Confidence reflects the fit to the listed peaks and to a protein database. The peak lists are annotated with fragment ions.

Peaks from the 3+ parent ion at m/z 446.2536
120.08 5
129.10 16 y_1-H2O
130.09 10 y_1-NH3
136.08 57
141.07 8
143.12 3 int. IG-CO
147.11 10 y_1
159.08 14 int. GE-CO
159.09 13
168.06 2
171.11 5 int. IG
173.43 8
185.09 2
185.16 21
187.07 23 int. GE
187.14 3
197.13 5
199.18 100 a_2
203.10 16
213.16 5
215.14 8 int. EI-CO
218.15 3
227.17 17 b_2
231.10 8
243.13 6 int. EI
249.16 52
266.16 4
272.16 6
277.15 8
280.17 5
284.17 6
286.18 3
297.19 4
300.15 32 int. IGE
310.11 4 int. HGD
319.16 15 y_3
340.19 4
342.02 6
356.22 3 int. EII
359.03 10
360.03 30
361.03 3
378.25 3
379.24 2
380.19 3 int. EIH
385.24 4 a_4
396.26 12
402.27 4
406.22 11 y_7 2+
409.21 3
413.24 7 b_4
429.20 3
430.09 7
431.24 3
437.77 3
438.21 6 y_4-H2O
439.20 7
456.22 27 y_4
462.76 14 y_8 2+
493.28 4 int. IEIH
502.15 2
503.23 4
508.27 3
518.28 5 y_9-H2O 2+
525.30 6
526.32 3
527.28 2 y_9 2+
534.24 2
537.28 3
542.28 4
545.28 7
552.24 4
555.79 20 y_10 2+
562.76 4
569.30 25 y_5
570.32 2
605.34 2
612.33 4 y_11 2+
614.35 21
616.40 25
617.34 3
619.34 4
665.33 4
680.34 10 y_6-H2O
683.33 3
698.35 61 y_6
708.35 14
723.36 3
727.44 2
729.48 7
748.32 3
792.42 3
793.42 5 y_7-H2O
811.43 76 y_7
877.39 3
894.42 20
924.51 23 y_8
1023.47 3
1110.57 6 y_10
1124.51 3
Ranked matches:
  LIGEIIEIHGDK	firm, 99%
Mods: none
Chemical formula: C60H101N15O19
Calculated mass: 1335.7398 Da
Mass error: -0.6 ppm
Bond coverage: 10 of 11

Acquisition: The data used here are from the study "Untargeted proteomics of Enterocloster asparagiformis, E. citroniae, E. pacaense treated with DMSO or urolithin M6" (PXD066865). The sample: material: cell lysate; treatment: vehicle (DMSO); time: 4 h. Cleaved with trypsin. Acquisition instrument: Orbitrap Fusion.